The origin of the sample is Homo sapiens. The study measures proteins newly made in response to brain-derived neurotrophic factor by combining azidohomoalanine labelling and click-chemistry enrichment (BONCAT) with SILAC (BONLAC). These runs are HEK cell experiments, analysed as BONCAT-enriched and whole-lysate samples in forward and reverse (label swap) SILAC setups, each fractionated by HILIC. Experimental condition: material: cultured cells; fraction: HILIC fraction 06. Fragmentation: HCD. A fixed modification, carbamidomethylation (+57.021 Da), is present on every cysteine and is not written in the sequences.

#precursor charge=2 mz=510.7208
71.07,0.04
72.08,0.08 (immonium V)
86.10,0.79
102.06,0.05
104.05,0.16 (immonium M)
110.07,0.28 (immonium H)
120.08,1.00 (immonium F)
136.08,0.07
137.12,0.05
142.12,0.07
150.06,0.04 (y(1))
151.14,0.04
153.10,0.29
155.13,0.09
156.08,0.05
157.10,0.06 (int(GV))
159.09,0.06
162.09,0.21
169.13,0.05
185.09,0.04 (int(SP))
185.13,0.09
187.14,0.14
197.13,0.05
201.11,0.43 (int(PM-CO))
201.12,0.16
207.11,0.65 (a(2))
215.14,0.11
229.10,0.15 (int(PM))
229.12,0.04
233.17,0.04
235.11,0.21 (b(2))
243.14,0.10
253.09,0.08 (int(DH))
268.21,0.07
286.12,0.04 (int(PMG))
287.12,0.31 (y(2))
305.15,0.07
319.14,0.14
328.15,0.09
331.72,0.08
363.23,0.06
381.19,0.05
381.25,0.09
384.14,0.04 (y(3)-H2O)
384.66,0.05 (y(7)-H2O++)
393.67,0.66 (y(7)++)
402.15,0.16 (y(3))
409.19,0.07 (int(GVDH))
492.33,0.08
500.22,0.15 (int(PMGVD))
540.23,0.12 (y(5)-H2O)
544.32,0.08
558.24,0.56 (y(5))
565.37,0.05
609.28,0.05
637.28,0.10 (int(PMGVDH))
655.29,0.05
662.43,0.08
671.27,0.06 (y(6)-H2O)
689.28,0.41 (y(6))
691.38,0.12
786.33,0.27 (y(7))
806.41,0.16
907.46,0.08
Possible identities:
#1 FSPMGVDHM - near certain
Modifications: none
Theoretical neutral mass: 1019.4205 Da
From protein: ELAV-like protein 1 (ELAVL1, Q15717)
Measured neutral mass: 1019.427 Da